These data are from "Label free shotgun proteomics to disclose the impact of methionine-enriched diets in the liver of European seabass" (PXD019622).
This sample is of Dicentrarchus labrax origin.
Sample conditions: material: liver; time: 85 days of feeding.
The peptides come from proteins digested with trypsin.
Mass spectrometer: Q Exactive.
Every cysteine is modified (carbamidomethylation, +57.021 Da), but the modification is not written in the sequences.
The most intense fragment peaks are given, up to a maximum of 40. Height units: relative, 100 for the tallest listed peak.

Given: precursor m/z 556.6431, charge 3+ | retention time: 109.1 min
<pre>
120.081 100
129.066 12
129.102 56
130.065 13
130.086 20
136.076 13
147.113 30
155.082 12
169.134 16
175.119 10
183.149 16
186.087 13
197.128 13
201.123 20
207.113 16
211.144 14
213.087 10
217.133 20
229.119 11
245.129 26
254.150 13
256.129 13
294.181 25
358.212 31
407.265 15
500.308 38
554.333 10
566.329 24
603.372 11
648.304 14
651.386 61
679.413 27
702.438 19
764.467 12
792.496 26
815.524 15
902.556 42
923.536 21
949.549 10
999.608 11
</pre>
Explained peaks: y1 at 147.113; y2 at 294.181; y3 at 407.265; y4 at 554.333; y5 at 651.386; y6 at 764.467; y8 at 949.549; y1-18 at 129.102; y1-17 at 130.086; b2-17 at 211.144; int LPF at 358.212; immonium F at 120.081
Sequence: VKDTFQGQLPFLFK
Confidence: secure
Modified residues: none | Elemental formula: C81H122N18O20 | Calculated mass: 1666.9083 Da | Explained intensity: 44% | Backbone bonds with an ion: 7 of 13 | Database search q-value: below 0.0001 | Protein match: Mannose-6-phosphate isomerase (mpi, A0A8C4DFI7) | Organism: Dicentrarchus labrax | Order not shown by the fragments: V1-Q6, G7-Q8